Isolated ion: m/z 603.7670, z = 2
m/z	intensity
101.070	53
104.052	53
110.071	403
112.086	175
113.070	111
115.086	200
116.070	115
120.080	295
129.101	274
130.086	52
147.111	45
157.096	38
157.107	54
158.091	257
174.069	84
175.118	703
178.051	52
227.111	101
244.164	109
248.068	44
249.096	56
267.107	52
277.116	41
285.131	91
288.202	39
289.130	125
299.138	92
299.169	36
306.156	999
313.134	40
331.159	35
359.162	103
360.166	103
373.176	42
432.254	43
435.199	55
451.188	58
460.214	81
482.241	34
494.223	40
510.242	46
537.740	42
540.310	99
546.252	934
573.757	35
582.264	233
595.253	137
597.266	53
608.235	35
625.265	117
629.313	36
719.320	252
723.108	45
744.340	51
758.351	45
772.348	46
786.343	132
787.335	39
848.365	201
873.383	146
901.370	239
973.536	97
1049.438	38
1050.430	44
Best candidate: DSREHFEMR, probability 0.99
Modified residues: none
Share of listed intensity explained: 71%
Bond coverage: 7 of 8
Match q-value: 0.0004
Species: Streptomyces coelicolor
Neutral mass: 1205.519 Da
Residues the ladder does not order: S2-R3
Ion assignments: 306.156 (y2), 546.252 (y8^2), 175.118 (y1), 110.071 (imm H), 120.080 (imm F), 158.091 (y1-17), 719.320 (y5), 901.370 (b7), 582.264 (y4), 848.365 (y6), 112.086 (imm R-17), 873.383 (a7), 595.253 (p-17^2), 289.130 (y2-17), 625.265 (b5), 360.166 (y5^2), 359.162 (b3), 285.131 (internal HF), 451.188 (b7^2), 249.096 (internal EH-18), 435.199 (y3), 157.107 (y1-18), 104.052 (imm M), 597.266 (a5), 267.107 (internal EH), 537.740 (y8-17^2), 277.116 (internal FE), 313.134 (b5^2), 494.223 (y7-17^2), 608.235 (b5-17)

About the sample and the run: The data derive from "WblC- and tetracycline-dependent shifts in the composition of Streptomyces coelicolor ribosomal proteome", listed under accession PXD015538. The sample was obtained from Streptomyces coelicolor A3(2). YEME cultures treated with 0.25 µg/ml tetracycline for 2 h; 70S ribosomes purified by sucrose gradient, urea denatured, reduced, alkylated, trypsin digested, C18 cleaned; nanoLC C18 100 min gradient, Q Exactive HCD, label-free quantification in MaxQuant. Proteins were cut into peptides with trypsin. For these measurements the instrument was Q Exactive and fragmentation was done by HCD.